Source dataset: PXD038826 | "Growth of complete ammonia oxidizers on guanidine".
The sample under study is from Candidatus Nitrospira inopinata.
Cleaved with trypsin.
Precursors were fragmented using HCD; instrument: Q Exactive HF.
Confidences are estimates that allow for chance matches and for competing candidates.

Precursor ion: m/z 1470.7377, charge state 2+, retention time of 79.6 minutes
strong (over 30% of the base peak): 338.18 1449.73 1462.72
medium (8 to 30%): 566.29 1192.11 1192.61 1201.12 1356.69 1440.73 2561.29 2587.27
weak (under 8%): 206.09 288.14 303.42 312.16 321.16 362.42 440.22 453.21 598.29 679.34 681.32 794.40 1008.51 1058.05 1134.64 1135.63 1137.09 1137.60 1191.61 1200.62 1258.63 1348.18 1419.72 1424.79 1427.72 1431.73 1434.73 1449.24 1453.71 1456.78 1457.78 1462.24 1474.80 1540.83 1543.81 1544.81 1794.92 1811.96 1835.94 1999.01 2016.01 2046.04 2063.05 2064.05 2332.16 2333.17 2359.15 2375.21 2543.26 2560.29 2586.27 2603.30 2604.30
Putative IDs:
1. [Carbamyl]-WPVDQGTVGFSYSPIEALRLDIDYR (confidence 0.35)
Precursor neutral mass: 2939.461 Da
What each peak is:
mz,ion
312.16,int PVD
321.16,y2-17
338.18,y2
440.22,int PVDQ
453.21,y3
566.29,y4
598.29,int PVDQGT
681.32,y5
794.40,y6
1134.64,y9
1135.63,y9+i
1191.61,y21-18^2
1192.11,y21-17^2
1192.61,y21-17^2+i
1200.62,y21^2
1456.78,y12-17
1457.78,y12-17+i
1543.81,y13-17
1544.81,y13-17+i
2586.27,b23-17
2603.30,b23